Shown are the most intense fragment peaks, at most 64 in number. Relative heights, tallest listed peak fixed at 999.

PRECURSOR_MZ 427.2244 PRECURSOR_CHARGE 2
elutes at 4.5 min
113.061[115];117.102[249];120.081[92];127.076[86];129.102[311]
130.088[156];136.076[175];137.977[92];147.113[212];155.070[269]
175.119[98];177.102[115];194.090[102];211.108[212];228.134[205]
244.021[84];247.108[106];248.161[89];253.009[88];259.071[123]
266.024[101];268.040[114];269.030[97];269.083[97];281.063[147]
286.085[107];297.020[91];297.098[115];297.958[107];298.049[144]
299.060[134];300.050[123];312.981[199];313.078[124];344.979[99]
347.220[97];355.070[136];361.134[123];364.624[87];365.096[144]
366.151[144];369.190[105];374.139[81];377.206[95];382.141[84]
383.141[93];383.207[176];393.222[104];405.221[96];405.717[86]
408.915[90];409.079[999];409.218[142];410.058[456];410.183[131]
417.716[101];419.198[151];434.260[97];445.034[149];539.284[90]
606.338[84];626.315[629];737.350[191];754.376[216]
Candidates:
1. VQSSGFTK [0.99]
Mods: none | Mass error: +0.1 ppm | From protein: Translocon-associated protein subunit gamma (CK01296, Q9VL69) | Neutral mass: 852.434 Da | Order taken from the database: S4-F6
Fragment matches:
F immonium: 120.081
y1-H2O: 129.102
y1-NH3: 130.088
y1: 147.113
b2-NH3: 211.108
b2: 228.134
y2: 248.161
y5: 539.284
y6: 626.315
y7-NH3: 737.350
y7: 754.376

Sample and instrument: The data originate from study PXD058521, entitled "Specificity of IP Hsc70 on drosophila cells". organism=Drosophila melanogaster. Experimental condition: material: cells. Protein digestion was performed with trypsin. Instrument: Q Exactive HF (fragmentation by HCD).